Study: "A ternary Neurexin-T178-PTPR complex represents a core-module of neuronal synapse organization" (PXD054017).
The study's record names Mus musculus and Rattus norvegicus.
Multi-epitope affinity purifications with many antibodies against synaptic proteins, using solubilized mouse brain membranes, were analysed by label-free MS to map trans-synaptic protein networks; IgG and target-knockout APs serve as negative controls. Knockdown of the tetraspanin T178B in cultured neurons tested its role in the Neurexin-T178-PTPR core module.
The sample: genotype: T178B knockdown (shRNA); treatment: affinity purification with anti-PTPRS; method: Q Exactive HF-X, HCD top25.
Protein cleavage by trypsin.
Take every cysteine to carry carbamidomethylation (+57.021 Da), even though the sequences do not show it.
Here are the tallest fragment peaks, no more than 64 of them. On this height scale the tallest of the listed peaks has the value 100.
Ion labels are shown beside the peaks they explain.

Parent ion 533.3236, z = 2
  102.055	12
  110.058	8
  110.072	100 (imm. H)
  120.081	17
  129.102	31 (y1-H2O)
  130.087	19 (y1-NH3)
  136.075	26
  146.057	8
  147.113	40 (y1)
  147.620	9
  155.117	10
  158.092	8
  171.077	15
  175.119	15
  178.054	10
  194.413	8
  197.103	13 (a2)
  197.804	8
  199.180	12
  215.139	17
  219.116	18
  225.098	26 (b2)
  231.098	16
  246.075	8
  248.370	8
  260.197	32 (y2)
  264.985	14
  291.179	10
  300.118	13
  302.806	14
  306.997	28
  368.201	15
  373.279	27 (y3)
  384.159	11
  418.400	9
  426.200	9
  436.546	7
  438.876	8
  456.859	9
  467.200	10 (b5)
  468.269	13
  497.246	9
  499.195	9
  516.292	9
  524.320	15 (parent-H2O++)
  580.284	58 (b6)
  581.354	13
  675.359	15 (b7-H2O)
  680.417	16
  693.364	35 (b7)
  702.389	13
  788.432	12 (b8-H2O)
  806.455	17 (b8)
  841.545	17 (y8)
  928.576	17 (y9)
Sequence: HSAGNLIILK
P(correct): 99%
Other possibilities: nothing close
PTMs: none | Calculated mass: 1064.6342 Da | Mass error: -1.5 ppm | Matched intensity: 51% | Cleavages seen: 7 of 9 | Protein's organism: Rattus norvegicus | Neutral mass: 1064.633 Da